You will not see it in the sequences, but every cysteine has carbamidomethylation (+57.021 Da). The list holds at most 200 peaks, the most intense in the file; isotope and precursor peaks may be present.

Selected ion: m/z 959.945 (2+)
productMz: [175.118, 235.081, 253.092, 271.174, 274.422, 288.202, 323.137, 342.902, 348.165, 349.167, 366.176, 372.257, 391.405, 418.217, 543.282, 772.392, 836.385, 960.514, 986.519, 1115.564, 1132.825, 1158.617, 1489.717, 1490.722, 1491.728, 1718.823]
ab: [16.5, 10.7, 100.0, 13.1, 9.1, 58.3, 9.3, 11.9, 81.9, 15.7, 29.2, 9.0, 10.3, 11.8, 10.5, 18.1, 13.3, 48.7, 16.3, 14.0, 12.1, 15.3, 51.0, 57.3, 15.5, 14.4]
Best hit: HDLPNYETIASAGM[Oxidation]DLR, probability 0.90
PTMs: oxidation on M14
Molecular formula: C81H127N23O29S
Theoretical neutral mass: 1917.8891 Da
Bond coverage: 5 of 16
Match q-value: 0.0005
Protein: Deoxyuridine 5'-triphosphate nucleotidohydrolase (dut, A5FL22)
Residues: 11-27
Protein's organism: Flavobacterium johnsoniae
Precursor neutral mass: 1917.875 Da
Order taken from the database: H1-D2, P4-I9, A10-D15
Peak annotations: 175.118 (y1), 235.081 (b2-H2O), 253.092 (b2), 271.174 (y2-NH3), 288.202 (y2), 348.165 (b3-H2O), 349.167 (b3-H2O isotope), 366.176 (b3), 543.282 (y5-CH4SO), 772.392 (y8-CH4SO), 836.385 (y8), 986.519 (y10-CH4SO), 1115.564 (y11-CH4SO), 1489.717 (y14-CH4SO), 1490.722 (y14-CH4SO isotope), 1491.728 (y14-CH4SO 2nd isotope)

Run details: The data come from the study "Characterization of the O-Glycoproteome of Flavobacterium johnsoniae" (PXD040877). This sample is of Flavobacterium johnsoniae UW101 origin. Cleavage enzyme: trypsin. Acquired on Orbitrap Fusion Lumos.